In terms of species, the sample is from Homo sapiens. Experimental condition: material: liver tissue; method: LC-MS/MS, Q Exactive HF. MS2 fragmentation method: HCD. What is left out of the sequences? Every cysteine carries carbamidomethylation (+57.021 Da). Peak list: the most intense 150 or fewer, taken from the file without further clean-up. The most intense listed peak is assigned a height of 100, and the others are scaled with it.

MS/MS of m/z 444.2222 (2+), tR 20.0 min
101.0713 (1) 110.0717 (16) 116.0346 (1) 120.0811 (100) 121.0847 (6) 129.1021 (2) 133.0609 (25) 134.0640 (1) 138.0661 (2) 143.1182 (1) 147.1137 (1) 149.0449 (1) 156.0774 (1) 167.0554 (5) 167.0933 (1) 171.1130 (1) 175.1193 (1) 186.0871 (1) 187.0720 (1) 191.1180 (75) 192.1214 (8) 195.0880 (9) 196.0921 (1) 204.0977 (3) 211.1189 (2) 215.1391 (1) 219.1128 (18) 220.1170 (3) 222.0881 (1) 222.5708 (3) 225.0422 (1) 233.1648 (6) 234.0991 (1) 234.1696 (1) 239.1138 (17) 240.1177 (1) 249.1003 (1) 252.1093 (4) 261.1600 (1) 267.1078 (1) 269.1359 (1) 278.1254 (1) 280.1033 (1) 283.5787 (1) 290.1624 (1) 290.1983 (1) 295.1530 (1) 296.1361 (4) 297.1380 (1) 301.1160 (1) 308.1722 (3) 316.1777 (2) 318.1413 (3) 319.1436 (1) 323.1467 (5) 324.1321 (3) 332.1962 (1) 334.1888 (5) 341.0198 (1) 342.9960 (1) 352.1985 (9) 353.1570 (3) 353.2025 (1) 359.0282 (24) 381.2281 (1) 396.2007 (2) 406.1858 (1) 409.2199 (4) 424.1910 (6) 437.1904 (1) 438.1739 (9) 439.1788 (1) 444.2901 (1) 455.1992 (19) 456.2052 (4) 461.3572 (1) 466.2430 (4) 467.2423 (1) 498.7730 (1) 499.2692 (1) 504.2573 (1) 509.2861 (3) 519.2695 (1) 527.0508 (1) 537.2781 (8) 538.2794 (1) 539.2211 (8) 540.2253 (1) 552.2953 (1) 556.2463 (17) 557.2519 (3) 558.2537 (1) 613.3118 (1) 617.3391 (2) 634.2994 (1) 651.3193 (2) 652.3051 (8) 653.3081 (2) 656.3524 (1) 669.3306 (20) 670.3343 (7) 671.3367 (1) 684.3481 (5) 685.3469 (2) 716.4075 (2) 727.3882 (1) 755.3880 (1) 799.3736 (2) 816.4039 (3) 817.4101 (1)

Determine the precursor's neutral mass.
886.430 Da, calculated as (m/z − 1.00728) × 2.

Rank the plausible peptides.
{"AFITHGGAN": "confident, 99%"}

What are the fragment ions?
133.06 = y(1), 204.10 = y(2), 318.14 = y(4), 455.20 = y(5), 556.25 = y(6), 669.33 = y(7), 816.40 = y(8), 219.11 = b(2), 332.20 = b(3), 684.35 = b(7), 755.39 = b(8), 116.03 = y(1)-NH3, 186.09 = y(2)-H2O, 187.07 = y(2)-NH3, 301.12 = y(4)-NH3, 438.17 = y(5)-NH3, 539.22 = y(6)-NH3, 651.32 = y(7)-H2O, 652.31 = y(7)-NH3, 799.37 = y(8)-NH3, 552.30 = b(5)-H2O, 191.12 = a(2), 656.35 = a(7), 727.39 = a(8), 167.09 = int(HG-CO), 195.09 = int(HG), 211.12 = int(TH-CO), 215.14 = int(IT), 233.16 = int(FI-CO), 239.11 = int(TH), 252.11 = int(HGG), 261.16 = int(FI), 278.13 = int(THG-H2O), 296.14 = int(THG), 323.15 = int(HGGA), 334.19 = int(ITH-H2O), 352.20 = int(ITH), 353.16 = int(THGG), 409.22 = int(ITHG), 499.27 = int(FITH), 110.07 = imm(H), 120.08 = imm(F), 121.08 = imm(F) M+1, 134.06 = y(1) M+1, 192.12 = a(2) M+1, 196.09 = int(HG) M+1, 220.12 = b(2) M+1, 234.17 = int(FI-CO) M+1, 240.12 = int(TH) M+1, 297.14 = int(THG) M+1, 319.14 = y(4) M+1, 353.20 = int(ITH) M+1, 439.18 = y(5)-NH3 M+1, 456.21 = y(5) M+1, 540.23 = y(6)-NH3 M+1, 557.25 = y(6) M+1, 558.25 = y(6) M+2, 653.31 = y(7)-NH3 M+1, 670.33 = y(7) M+1, 671.34 = y(7) M+2, 685.35 = b(7) M+1, 817.41 = y(8) M+1

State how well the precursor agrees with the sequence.
Calculated m/z: 444.2221; error: +0.1 ppm.